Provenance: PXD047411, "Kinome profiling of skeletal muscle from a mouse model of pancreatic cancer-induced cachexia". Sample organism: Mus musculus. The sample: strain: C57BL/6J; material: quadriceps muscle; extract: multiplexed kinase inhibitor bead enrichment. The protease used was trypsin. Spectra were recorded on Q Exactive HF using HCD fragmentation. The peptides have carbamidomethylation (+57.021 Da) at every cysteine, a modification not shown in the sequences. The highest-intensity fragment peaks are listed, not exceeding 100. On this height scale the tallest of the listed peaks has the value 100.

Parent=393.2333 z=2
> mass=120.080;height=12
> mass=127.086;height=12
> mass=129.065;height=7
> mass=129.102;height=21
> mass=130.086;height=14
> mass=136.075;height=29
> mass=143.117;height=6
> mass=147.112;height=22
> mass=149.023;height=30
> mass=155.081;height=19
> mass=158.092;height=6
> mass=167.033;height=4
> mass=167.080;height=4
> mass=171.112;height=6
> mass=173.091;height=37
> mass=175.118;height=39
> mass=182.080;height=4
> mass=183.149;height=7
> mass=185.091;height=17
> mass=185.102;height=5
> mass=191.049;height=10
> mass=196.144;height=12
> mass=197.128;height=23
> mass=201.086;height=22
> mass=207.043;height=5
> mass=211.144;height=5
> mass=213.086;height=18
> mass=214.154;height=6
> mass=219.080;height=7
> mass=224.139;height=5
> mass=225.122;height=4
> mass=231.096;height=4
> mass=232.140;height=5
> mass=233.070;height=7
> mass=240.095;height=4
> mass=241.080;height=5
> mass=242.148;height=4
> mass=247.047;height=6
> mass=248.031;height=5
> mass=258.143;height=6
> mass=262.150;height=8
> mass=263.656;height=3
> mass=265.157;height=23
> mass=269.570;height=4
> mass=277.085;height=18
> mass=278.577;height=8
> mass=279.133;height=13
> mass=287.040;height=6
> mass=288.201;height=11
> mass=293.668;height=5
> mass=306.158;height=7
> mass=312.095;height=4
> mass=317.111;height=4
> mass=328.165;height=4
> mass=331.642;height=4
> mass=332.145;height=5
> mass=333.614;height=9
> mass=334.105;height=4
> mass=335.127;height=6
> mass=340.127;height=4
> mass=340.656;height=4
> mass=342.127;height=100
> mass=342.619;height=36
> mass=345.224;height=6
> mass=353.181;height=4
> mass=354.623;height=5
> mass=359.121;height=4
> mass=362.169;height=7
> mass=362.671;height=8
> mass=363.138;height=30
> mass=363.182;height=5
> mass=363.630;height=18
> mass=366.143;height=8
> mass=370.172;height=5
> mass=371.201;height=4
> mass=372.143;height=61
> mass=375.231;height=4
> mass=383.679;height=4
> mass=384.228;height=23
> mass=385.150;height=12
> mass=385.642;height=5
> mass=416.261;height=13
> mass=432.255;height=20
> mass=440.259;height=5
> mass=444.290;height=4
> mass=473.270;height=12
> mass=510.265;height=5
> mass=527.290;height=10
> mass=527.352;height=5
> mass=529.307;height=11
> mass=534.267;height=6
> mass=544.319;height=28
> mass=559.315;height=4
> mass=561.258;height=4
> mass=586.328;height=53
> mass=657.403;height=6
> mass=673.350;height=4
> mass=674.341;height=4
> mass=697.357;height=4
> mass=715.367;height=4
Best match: QIQAGLR
Assignment confidence: highly likely
Alternative assignments: none in contention
PTMs: none | Chemical formula: C33H60N12O10 | Error: -4.4 ppm | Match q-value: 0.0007 | Observed mass: 784.452 Da | Peptide ends: one end was not made by the enzyme
Peak assignments:
m/z 175.118: y1+
m/z 288.201: y2+
m/z 345.224: y3+
m/z 416.261: y4+
m/z 544.319: y5+
m/z 657.403: y6+
m/z 242.148: b2+
m/z 158.092: y1-NH3+
m/z 527.290: y5-NH3+
m/z 224.139: b2-H2O+
m/z 225.122: b2-NH3+
m/z 353.181: b3-NH3+
m/z 214.154: a2+
m/z 384.228: precursor-H2O++